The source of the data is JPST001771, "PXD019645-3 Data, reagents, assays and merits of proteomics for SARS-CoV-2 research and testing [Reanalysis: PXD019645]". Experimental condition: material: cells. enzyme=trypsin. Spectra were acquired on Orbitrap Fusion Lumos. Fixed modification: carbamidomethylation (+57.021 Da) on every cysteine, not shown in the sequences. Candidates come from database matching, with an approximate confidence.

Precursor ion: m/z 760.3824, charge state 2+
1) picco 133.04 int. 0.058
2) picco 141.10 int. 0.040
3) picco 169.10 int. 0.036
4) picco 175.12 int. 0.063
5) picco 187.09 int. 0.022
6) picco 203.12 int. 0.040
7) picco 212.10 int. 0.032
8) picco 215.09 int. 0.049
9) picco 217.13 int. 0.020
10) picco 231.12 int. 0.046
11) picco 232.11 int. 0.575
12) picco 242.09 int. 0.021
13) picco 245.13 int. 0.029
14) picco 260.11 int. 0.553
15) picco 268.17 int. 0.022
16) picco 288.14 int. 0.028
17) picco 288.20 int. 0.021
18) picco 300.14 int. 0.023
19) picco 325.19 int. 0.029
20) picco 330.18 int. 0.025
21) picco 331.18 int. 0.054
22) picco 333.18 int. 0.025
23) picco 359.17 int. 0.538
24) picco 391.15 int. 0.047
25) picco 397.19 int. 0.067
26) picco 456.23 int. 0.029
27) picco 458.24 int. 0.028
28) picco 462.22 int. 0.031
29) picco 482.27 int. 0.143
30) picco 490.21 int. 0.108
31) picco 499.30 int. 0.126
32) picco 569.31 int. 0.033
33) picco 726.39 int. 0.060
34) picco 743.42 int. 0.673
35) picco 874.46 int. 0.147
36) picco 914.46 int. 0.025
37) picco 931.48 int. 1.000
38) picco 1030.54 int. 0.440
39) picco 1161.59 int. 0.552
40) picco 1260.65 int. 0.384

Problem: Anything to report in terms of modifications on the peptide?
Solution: No modifications to list.

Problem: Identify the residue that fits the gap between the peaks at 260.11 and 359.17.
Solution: For a gap of 99.06, the match is valine (V), with residue mass 99.07.

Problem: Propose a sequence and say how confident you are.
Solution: CVVMVGMPFPNIR
Confidence in the match: almost certain
Also possible: -

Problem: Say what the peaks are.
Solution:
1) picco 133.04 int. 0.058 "a(1)"
2) picco 141.10 int. 0.040 "unassigned"
3) picco 169.10 int. 0.036 "unassigned"
4) picco 175.12 int. 0.063 "y(1)"
5) picco 187.09 int. 0.022 "unassigned"
6) picco 203.12 int. 0.040 "internal VM-CO"
7) picco 212.10 int. 0.032 "internal PN"
8) picco 215.09 int. 0.049 "unassigned"
9) picco 217.13 int. 0.020 "internal PF-CO"
10) picco 231.12 int. 0.046 "internal VM"
11) picco 232.11 int. 0.575 "a(2)"
12) picco 242.09 int. 0.021 "b(2)-H2O"
13) picco 245.13 int. 0.029 "internal PF"
14) picco 260.11 int. 0.553 "b(2)"
15) picco 268.17 int. 0.022 "unassigned"
16) picco 288.14 int. 0.028 "internal MVG"
17) picco 288.20 int. 0.021 "y(2)"
18) picco 300.14 int. 0.023 "unassigned"
19) picco 325.19 int. 0.029 "internal PNI"
20) picco 330.18 int. 0.025 "internal VVM"
21) picco 331.18 int. 0.054 "a(3)"
22) picco 333.18 int. 0.025 "unassigned"
23) picco 359.17 int. 0.538 "b(3)"
24) picco 391.15 int. 0.047 "unassigned"
25) picco 397.19 int. 0.067 "unassigned"
26) picco 456.23 int. 0.029 "internal PFPN"
27) picco 458.24 int. 0.028 "unassigned"
28) picco 462.22 int. 0.031 "a(4)"
29) picco 482.27 int. 0.143 "y(4)-NH3"
30) picco 490.21 int. 0.108 "b(4)"
31) picco 499.30 int. 0.126 "y(4)"
32) picco 569.31 int. 0.033 "internal PFPNI"
33) picco 726.39 int. 0.060 "y(6)-NH3"
34) picco 743.42 int. 0.673 "y(6)"
35) picco 874.46 int. 0.147 "y(7)"
36) picco 914.46 int. 0.025 "y(8)-NH3"
37) picco 931.48 int. 1.000 "y(8)"
38) picco 1030.54 int. 0.440 "y(9)"
39) picco 1161.59 int. 0.552 "y(10)"
40) picco 1260.65 int. 0.384 "y(11)"

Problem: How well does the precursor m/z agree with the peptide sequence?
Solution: Calculated m/z 760.3827 implies an error of -0.5 ppm.